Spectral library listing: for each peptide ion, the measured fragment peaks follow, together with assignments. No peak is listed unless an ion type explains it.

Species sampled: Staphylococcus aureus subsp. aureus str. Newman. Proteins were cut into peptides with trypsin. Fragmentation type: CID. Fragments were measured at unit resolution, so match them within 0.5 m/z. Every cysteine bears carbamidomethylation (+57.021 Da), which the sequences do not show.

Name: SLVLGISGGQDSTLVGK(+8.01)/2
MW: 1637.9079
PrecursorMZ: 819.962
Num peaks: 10
452.3 149 b5-H2O
565.5 141 b6-H2O
670.4 492 b7 or y14++
727.5 195 y7 or b8
912.5 288 y9 or b10
969.5 710 y10
1056.6 999 y11
1226.8 360 y13
1328.8 142 b14
1427.8 575 b15
Est. probability: 0.99

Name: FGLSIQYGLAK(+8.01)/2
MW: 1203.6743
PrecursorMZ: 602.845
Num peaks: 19
290.1 64 a3
318.2 101 b3
387.2 196 b4-H2O
396.3 112 y4
405.2 94 b4
490.4 59 a5
518.5 106 b5
559.4 320 y5
593.8 496 precursor-H2O++
646.5 68 b6
670.5 64 y6-NH3
687.5 820 y6
800.5 562 y7
809.3 207 b7
887.6 999 y8
979.7 75 b9
1000.7 133 y9
1050.7 71 b10
1057.8 104 y10
Est. probability: 0.99